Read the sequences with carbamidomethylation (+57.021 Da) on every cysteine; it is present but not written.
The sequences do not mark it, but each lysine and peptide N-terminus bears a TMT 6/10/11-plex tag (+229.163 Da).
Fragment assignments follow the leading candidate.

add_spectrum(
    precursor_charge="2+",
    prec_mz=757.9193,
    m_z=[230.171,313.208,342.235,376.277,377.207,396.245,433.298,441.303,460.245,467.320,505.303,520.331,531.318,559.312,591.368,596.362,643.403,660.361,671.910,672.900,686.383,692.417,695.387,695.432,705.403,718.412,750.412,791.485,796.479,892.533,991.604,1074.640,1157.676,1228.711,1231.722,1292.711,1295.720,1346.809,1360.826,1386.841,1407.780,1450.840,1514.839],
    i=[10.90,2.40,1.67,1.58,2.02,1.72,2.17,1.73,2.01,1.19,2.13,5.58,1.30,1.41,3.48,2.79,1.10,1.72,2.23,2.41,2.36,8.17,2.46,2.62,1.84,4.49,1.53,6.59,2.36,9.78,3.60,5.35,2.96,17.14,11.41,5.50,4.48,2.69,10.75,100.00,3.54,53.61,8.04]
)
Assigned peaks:
376.277: y1
433.298: y2
520.331: y3
591.368: y4
692.417: y5
791.485: y6
396.245: y6^2
892.533: y7
991.604: y8
377.207: b1
1074.640: y9-CH4SO
460.245: b2-CH4SO
559.312: b3-CH4SO
660.361: b4-CH4SO
1514.839: parent
230.171: whole tag
Possible identities:
- M[+15.9949]M[+15.9949]VTVTASGK (90%)
Modified residues: oxidation on M1 and oxidation on M2 | Mass error: -0.6 ppm | Share of listed intensity explained: 23% | Bonds covered: 9 of 9 | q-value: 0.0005 | From protein: ER membrane protein complex subunit 1 (Emc1, Q8C7X2) | Precursor neutral mass: 1513.824 Da

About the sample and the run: Species of origin: Mus musculus. This study develops SICyLIA-TMT, which labels reduced and reversibly oxidized cysteines with light and heavy iodoacetamide and multiplexes samples with TMT, to quantify cysteine oxidation and protein levels together. This part measures liver tissue from leptin-deficient obese ob/ob mice and lean wild-type mice without a carrier channel, with all samples mixed in one TMT set. Sample details: strain: C57BL/6J background; material: liver; tmt channels: wild type and ob/ob mouse livers. Protease for the digest: trypsin. The peptides were measured on Orbitrap Fusion Lumos. Where isotope peaks gave a fragment's charge, it was converted to its singly charged m/z.